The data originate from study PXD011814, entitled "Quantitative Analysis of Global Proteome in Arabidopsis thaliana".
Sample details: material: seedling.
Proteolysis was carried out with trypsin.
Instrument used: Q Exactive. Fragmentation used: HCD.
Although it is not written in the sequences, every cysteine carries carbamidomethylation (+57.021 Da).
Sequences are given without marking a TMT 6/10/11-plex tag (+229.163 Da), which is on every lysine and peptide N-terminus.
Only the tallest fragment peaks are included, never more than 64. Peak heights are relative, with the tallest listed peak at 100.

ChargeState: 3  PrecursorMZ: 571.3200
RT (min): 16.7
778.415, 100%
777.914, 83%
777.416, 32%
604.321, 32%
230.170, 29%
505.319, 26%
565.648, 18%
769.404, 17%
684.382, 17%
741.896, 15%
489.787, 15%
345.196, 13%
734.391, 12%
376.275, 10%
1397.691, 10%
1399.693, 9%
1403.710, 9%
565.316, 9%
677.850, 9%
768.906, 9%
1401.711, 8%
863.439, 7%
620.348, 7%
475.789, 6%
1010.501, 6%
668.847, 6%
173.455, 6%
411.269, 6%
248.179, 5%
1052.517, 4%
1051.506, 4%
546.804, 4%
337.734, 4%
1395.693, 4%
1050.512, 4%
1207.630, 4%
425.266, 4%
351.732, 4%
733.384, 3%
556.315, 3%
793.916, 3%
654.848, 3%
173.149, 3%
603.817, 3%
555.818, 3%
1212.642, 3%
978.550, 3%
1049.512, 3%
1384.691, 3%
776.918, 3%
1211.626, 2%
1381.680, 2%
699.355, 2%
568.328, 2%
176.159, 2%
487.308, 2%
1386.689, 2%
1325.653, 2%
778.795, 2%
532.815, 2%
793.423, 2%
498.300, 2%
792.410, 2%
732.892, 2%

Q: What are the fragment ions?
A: 376.275 = y1 +K, 505.319 = y2 +E, 620.348 = y3 +D, 734.391 = y4 +N, 863.439 = y5 +E, 1010.501 = y6 +F, 684.382 = y7++ +K, 345.196 = b1 +D, 351.732 = b2++ +K, 425.266 = b3++ +F, 978.550 = b4 +E, 489.787 = b4++, 546.804 = b5++ +N, 1207.630 = b6 +D, 604.321 = b6++, 668.847 = b7++ +E, 487.308 = y2-H2O, 565.316 = precursor-H2O+++, 565.648 = precursor-NH3+++, 230.170 = intact tag

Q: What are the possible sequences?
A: DKFENDEK
P(correct): 0.99